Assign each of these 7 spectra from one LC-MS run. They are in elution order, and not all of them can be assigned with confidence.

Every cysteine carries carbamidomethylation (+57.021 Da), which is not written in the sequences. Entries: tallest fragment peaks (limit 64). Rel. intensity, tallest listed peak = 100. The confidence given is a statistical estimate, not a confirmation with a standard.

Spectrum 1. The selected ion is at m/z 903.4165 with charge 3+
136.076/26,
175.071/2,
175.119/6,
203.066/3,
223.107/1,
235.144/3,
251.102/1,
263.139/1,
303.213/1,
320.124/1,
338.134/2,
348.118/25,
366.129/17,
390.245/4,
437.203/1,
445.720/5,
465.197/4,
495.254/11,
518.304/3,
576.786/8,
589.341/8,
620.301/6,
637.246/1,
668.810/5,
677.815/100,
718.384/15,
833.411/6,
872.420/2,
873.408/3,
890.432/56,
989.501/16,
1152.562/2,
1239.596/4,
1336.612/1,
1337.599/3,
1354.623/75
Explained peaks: none made
Likeliest peptide: unknown

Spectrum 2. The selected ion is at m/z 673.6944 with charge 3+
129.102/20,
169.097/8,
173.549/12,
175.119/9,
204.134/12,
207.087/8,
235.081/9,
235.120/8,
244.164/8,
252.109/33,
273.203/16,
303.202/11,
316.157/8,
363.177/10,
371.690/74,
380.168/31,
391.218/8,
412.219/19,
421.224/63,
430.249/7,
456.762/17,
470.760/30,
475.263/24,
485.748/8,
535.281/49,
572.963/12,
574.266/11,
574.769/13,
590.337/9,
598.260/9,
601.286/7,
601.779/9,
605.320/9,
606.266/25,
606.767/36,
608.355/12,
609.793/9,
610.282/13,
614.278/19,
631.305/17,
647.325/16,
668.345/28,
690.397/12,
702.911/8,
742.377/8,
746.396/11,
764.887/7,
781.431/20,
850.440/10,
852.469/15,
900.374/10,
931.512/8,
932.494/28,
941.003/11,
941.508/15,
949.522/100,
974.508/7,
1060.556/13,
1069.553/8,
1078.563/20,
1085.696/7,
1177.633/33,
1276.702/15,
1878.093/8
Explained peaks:
mz,ion
204.134,y2 +GK
303.202,y3 +V
668.345,y7
781.431,y8 +L
391.218,y8++
852.469,y9 +A
949.522,y10 +P
475.263,y10++
1078.563,y11 +E
1177.633,y12 +V
1276.702,y13 +V
941.003,y19++
252.109,b2 +HN
380.168,b4 +GA
614.278,b6 +PH
742.377,b7 +K
371.690,b7++
421.224,b8++ +V
470.760,b9++ +V
1069.553,b10 +E
535.281,b10++
129.102,y1-H2O
932.494,y10-NH3
1060.556,y11-H2O
235.081,b2-NH3
363.177,b7-NH3++
412.219,b8-H2O++
169.097,int(AP)
235.120,int(PH)
690.397,int(PHKVVE)
941.508,y19++ isotope
Likeliest peptide: HNGAPHKVVEPALGNGHVGK picked at isotope +1 (0.99)
Molecular formula: C88H140N30O25
Calculated monoisotopic mass: 2017.0606 Da
Share of listed intensity explained: 67%
Cleavages seen: 13 of 19
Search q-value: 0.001

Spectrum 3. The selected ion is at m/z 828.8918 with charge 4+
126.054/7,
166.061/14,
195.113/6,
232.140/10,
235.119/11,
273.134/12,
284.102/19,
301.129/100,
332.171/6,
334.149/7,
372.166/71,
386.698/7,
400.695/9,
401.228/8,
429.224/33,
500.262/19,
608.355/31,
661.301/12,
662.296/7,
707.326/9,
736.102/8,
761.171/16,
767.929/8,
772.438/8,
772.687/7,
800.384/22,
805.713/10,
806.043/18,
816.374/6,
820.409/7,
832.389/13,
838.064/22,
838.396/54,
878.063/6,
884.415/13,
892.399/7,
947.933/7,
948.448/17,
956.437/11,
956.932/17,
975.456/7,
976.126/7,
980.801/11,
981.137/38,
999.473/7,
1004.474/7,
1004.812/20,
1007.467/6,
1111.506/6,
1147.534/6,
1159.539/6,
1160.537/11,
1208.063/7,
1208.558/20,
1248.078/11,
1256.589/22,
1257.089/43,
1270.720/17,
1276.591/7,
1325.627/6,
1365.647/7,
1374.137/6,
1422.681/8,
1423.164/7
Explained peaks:
mz,ion
232.140,y2 +GR
662.296,y7
892.399,y9 +MV
1276.591,y12 +QQQ
707.326,y13++ +H
956.932,y17++
1007.467,y18++ +T
1111.506,y20++ +AH
1208.558,y22++ +PP
806.043,y22+++
1257.089,y23++ +P
838.396,y23+++
1325.627,y24++ +H
1374.137,y25++ +P
1422.681,y26++ +P
981.137,y27+++ +P
736.102,y27++++
1004.812,y28+++ +A
301.129,b2 +YH
372.166,b3 +A
332.171,b6++ +PPP
800.384,b7 +H
400.695,b7++
884.415,b23+++
947.933,y17-H2O++
1248.078,y23-H2O++
1365.647,y25-NH3++
273.134,a2
195.113,int(PP)
235.119,int(PH)
429.224,int(PPPH)
500.262,int(PPPAH)
Likeliest peptide: YHAPPPHPPPAHTPHQHHQQQMVSGGNN(deam)GR (0.35); or YHAPPPHPPPAHTPHQHHQ(deam)QQMVSGGNNGR (0.30); or YHAPPPHPPPAHTPHQHHQQ(deam)QMVSGGNNGR (0.15); or other (0.20)

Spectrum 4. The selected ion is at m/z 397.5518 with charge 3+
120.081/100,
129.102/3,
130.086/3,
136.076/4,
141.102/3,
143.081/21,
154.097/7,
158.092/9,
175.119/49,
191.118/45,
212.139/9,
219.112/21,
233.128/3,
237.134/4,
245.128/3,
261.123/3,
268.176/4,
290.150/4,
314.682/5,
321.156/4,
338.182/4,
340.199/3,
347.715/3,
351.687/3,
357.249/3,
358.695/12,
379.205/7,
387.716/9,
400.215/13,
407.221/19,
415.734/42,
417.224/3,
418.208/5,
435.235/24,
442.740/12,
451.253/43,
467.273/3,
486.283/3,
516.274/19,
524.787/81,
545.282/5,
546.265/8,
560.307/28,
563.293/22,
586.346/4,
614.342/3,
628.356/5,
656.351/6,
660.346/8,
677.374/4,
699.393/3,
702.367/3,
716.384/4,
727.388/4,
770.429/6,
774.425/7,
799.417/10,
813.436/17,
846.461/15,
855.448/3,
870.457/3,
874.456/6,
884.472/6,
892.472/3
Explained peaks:
mz,ion
175.119,y1 +R
338.182,y2 +Y
435.235,y3 +P
563.293,y4 +Q
415.734,y6++ +PR(me)
451.253,y7++ +A
524.787,y8++ +F
560.307,y9++ +A
143.081,b2 +AA
290.150,b3 +F
628.356,b6 +APR(me)
314.682,b6++
158.092,y1-NH3
321.156,y2-NH3
417.224,y3-H2O
418.208,y3-NH3
545.282,y4-H2O
546.265,y4-NH3
716.384,y5-NH3
358.695,y5-NH3++
813.436,y6-NH3
407.221,y6-NH3++
884.472,y7-NH3
442.740,y7-NH3++
516.274,y8-NH3++
191.118,int(AF-CO)
219.112,int(AF)
233.128,int(PY-CO)
261.123,int(PY)
268.176,int(PR(me))
467.273,int(APR(me)Q)
486.283,int(FAPR(me))
656.351,int(PR(me)QPY)
120.081,F immonium
136.076,Y immonium
Likeliest peptide: AAFAPR(me)QPYR (0.90)
Molecular formula: C55H83N17O13
Calculated monoisotopic mass: 1189.6356 Da
Share of listed intensity explained: 81%
Cleavages seen: 8 of 9
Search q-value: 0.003

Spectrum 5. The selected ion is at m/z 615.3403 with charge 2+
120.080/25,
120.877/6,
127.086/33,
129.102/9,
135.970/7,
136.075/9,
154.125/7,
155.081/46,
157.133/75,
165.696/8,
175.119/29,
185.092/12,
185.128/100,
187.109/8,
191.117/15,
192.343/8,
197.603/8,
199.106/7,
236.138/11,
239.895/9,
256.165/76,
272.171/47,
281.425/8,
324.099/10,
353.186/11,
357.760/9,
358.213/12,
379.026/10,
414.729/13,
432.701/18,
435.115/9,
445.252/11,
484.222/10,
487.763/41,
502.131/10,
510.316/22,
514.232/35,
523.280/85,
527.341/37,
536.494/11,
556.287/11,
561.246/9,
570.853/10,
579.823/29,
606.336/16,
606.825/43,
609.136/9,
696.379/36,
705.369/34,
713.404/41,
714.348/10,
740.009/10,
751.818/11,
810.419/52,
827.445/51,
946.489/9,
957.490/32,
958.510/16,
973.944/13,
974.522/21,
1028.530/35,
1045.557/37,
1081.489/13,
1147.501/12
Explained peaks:
mz,ion
175.119,y1 +R
272.171,y2 +P
527.341,y4 +VR
713.404,y6 +GE
827.445,y7 +N
974.522,y8 +F
487.763,y8++
1045.557,y9 +A
523.280,y9++
579.823,y10++ +L
185.128,b2 +AL
256.165,b3 +A
958.510,b9
510.316,y4-NH3
696.379,y6-NH3
810.419,y7-NH3
957.490,y8-NH3
1028.530,y9-NH3
556.287,b6-H2O
157.133,a2
606.336,parent-H2O++
606.825,parent-NH3++
120.080,F immonium
Likeliest peptide: ALAFNGEVRPR (0.99)
Molecular formula: C54H88N18O15
Calculated monoisotopic mass: 1228.6677 Da
Share of listed intensity explained: 65%
Cleavages seen: 8 of 10
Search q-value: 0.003

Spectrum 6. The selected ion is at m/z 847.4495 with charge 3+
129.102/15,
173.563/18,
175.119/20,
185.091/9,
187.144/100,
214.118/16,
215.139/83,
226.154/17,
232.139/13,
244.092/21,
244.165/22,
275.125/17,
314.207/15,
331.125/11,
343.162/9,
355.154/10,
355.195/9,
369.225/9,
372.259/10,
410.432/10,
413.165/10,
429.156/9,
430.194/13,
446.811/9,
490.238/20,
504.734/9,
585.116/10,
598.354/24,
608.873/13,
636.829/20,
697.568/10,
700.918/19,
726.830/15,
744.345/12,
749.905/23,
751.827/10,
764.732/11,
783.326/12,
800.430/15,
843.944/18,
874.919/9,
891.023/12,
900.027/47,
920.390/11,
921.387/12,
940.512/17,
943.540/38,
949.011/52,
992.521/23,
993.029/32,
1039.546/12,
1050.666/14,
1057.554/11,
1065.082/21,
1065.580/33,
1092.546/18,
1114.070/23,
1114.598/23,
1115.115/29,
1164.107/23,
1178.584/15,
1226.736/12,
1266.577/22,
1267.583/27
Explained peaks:
mz,ion
244.165,y2 +PK
372.259,y3 +K
598.354,y5 +PE
1050.666,y9
749.905,y13++
800.430,y14++ +T
843.944,y15++ +S
949.011,y17++ +PL
992.521,y18++ +S
1114.070,y20++ +NE
215.139,b2 +TL
314.207,b3 +V
129.102,y1-H2O
226.154,y2-H2O
608.873,y11-H3PO4++
700.918,y13-H3PO4++
900.027,y17-H3PO4++
943.540,y18-H3PO4++
1065.082,y20-H3PO4++
187.144,a2
185.091,int(SP)
214.118,int(VN)
244.092,int(NE)
331.125,int(NES)
343.162,int(VNE)
355.195,int(KPE)
430.194,int(VNES)
993.029,y18++ isotope
1065.580,y20-H3PO4++ isotope
Likeliest peptide: TLVNESPLSTPSPS(ph)PVKKPEKPK (0.90); or TLVNESPLSTPS(ph)PSPVKKPEKPK (0.05)
Molecular formula: C110H187N28O38P
Calculated monoisotopic mass: 2539.3299 Da
Share of listed intensity explained: 60%
Cleavages seen: 11 of 22

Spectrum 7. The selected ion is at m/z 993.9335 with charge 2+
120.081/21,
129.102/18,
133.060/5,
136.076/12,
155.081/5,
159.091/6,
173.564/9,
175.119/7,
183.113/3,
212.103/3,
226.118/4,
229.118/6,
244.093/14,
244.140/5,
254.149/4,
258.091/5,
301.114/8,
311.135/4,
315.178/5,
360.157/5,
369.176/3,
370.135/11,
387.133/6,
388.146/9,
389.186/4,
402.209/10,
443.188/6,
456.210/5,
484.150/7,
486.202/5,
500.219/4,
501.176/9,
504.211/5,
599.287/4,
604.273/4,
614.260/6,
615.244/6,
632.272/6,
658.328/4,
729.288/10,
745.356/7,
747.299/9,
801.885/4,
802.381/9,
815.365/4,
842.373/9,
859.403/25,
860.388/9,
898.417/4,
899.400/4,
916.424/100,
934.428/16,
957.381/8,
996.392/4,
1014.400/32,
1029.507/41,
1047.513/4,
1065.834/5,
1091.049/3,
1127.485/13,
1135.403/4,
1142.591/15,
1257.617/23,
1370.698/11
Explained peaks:
mz,ion
175.119,y1 +R
957.381,y9
1014.400,y10 +G
1127.485,y11 +I
244.093,b2 +DQ
301.114,b3 +G
388.146,b4 +S
632.272,b6 +ML
747.299,b7 +D
860.388,b8 +L
244.140,y2-H3PO4
315.178,y3-H3PO4
402.209,y4-H3PO4
658.328,y6-H3PO4
745.356,y7-H3PO4
802.381,y8-H3PO4
859.403,y9-H3PO4
916.424,y10-H3PO4
996.392,y10-H2O
1029.507,y11-H3PO4
1142.591,y12-H3PO4
1257.617,y13-H3PO4
1370.698,y14-H3PO4
370.135,b4-H2O
501.176,b5-H2O
614.260,b6-H2O
615.244,b6-NH3
729.288,b7-H2O
842.373,b8-H2O
604.273,a6
229.118,int(LD)
360.157,int(MLD)
389.186,int(GSML)
Likeliest peptide: DQGSMLDLIGGGSQQSAS(ph)R (0.95)
Molecular formula: C75H128N25O34PS
Calculated monoisotopic mass: 1985.8514 Da
Share of listed intensity explained: 70%
Cleavages seen: 9 of 18

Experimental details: The peptides come from proteins digested with trypsin. Instrument used: Orbitrap Fusion.